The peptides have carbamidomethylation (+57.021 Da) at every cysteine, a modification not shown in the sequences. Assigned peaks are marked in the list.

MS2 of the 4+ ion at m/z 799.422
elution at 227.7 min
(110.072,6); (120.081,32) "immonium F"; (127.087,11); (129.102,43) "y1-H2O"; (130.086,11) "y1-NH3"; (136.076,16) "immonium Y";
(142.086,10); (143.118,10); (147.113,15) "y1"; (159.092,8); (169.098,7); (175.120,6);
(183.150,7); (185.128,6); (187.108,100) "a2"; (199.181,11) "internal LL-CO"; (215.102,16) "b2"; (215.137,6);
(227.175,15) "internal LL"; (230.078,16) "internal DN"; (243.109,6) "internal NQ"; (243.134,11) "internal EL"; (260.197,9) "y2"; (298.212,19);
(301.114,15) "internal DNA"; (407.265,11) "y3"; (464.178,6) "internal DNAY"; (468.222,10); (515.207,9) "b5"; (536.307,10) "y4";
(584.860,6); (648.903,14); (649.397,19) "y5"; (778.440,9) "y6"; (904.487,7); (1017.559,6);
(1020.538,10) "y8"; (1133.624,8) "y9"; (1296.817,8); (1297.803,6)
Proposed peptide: DVDNAYMIKVELQSKVDLLNQEIEFLK
Chance of being right: 90%
Lower-ranked matches: none
Formula: C143H232N34O46S
Calculated monoisotopic mass: 3193.6581 Da
Matched intensity: 72%
Bonds covered: 10 of 26
Protein match: Keratin, type II cytoskeletal 2 epidermal (KRT2, P35908)
Organism: Homo sapiens
Precursor neutral mass: 3193.659 Da
Order not fixed by the main ion series: D1-V2, D3-A5, Y6-L18, N20-Q21

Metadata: Derived from Homo sapiens. Conditions of this sample: material: primary fibroblasts; treatment: untreated control; extract: nuclear protein fraction; method: LC-MS/MS Q Exactive, data-dependent, label-free. Proteolytic enzyme: trypsin. Peptides were fragmented with HCD.